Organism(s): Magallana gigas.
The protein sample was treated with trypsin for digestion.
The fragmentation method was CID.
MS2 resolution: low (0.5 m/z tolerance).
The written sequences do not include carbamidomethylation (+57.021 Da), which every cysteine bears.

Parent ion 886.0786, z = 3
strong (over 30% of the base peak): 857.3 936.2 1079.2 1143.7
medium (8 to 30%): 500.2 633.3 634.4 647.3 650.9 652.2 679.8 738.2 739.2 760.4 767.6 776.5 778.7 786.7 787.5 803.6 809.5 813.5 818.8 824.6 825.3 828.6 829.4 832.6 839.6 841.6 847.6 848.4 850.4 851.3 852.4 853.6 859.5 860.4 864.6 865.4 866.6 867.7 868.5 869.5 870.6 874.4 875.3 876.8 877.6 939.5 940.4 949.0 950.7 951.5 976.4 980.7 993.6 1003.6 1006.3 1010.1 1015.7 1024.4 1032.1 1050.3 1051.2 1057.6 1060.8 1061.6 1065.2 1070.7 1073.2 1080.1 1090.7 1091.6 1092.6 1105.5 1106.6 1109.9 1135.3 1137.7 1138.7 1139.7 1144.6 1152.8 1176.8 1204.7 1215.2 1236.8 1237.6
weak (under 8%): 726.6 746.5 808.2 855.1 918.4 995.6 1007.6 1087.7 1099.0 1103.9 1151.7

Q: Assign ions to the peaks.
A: y6 (647.3), y7 +L (760.4), y8 +S (847.6), y9 +E (976.4), y10 +E (1105.5), y11 +V (1204.7), y20++ (1079.2), y21++ +E (1143.7), y22++ +W (1236.8), b4 (500.2), b14++ (776.5), b17++ +EES (949.0), b21++ (1176.8), y10-H2O (1087.7), b8 or y23+++ (857.3), y8 isotope (848.4), y10 isotope (1106.6)

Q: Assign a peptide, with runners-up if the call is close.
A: SPWEGAQTNIHCAVEESLENVTGK
Estimated probability: 0.99
Lower-ranked matches: n/a

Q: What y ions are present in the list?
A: y6, y7, y8, y9, y10, y11, y20, y21 and y22.

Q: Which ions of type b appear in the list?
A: b4, b14, b17 and b21.

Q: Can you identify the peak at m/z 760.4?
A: The ion y7 accounts for m/z 760.4: the last 7 residues (LENVTGK), charge 1+.